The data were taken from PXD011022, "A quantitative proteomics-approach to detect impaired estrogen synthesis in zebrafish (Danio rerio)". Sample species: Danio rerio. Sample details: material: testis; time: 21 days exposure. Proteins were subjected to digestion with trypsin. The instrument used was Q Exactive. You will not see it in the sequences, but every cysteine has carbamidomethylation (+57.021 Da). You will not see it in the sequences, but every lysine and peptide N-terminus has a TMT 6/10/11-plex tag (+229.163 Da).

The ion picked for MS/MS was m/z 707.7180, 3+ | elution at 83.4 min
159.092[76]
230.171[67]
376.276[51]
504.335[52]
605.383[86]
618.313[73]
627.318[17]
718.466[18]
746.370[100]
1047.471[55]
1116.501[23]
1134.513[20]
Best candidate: ICDQWDSLGVLTQK (99%)
Modifications: only the fixed ones
Calculated mass: 2120.1342 Da
Mass error: -0.9 ppm
Intensity explained: 97%
Bond coverage: 8 of 13
Observed mass: 2120.132 Da
Order not shown by the fragments: I1-D3, W5-D6, L8-V10
Annotation: y_1 (376.28), y_2 (504.34), y_3 (605.38), y_4 (718.47), b_3 (618.31), b_4 (746.37), b_6 (1047.47), b_7 (1134.51), b_7-H2O (1116.50), imm(W) (159.09), cleaved tag (230.17)